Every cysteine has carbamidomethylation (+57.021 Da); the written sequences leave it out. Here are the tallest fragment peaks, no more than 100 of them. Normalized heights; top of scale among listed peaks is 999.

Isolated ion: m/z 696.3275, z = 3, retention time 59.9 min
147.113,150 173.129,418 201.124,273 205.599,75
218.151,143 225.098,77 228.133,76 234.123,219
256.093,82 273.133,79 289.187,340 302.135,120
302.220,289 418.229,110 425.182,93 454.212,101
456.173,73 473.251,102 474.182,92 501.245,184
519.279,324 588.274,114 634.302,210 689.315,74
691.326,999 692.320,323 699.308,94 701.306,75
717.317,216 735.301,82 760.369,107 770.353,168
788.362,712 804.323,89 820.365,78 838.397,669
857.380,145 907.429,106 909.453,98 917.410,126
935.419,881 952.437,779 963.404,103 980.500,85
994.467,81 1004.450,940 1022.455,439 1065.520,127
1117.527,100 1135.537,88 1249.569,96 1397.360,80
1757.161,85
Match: SLYHSEAFSINFGDTEAAK (prob. 99%)
Molecular formula: C93H135N23O32
Calculated mass: 2085.9643 Da
Error: -1.8 ppm
Intensity explained: 79%
Cleavages seen: 16 of 18
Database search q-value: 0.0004
Observed mass: 2085.961 Da
Fragment matches: 147.113: y1, 173.129: a2, 201.124: b2, 218.151: y2, 225.098: int. HS, 228.133: int. IN, 289.187: y3, 302.135: int. TEA, 418.229: y4, 473.251: a4, 501.245: b4, 519.279: y5, 588.274: b5, 634.302: y6, 691.326: y7, 699.308: b6-H2O, 717.317: b6, 770.353: b7-H2O, 788.362: b7, 838.397: y8, 907.429: a8, 917.410: b8-H2O, 935.419: b8, 952.437: y9, 994.467: a9, 1004.450: b9-H2O, 1022.455: b9, 1065.520: y10, 1117.527: b10-H2O, 1135.537: b10, 1249.569: b11

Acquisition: The sample comes from Ursus arctos arctos. The sample: material: blood plasma (EDTA); extract: 50K MWCO filter permeate. Cleavage enzyme: trypsin. Measured on Q Exactive HF (HCD).